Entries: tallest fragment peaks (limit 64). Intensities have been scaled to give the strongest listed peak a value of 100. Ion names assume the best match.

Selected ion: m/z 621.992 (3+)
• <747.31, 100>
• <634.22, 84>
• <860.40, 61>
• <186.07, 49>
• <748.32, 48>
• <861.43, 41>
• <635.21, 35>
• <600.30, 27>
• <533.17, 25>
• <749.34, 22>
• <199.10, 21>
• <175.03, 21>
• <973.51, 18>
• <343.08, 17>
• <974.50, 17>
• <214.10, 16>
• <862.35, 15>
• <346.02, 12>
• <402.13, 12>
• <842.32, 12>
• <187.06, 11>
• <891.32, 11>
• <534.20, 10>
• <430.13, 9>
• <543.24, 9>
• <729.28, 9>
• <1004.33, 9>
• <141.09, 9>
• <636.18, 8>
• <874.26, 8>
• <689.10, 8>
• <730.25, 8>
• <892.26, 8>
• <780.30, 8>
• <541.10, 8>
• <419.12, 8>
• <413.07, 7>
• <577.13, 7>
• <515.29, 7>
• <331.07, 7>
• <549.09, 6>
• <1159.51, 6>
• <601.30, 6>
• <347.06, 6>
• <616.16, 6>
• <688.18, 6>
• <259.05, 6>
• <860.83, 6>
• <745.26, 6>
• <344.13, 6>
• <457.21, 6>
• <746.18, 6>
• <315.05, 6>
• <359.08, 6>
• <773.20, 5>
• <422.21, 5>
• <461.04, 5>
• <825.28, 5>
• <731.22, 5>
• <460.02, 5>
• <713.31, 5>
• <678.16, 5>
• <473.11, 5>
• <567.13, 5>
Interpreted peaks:
y6: 747.31
y5: 634.22
y7: 860.40
a2: 186.07
y6 isotope: 748.32
y5 isotope: 635.21
y4: 533.17
y1: 175.03
y8: 973.51
b3: 343.08
b2: 214.10
y3-NH3: 402.13
y7-H2O: 842.32
b8: 891.32
y4 isotope: 534.20
y6-H2O: 729.28
b9: 1004.33
b8-NH3: 874.26
b6-NH3: 689.10
b8 isotope: 892.26
y3: 419.12
b5: 577.13
y4-H2O: 515.29
b6-H2O: 688.18
b7-H2O: 745.26
a3: 315.05
b4-NH3: 473.11
Rank 1: NVEFSEGQIILTNMLR
P(correct): 0.99
Monoisotopic mass: 1862.9560 Da | Explained intensity: 63% | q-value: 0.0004 | Measured neutral mass: 1862.954 Da

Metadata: Source organism: Trichodesmium erythraeum IMS101. Sample details: strain: IMS101. Peptides were generated by digestion with trypsin. Run on Orbitrap Fusion. Low-resolution MS/MS; allow 0.5 m/z on fragment masses.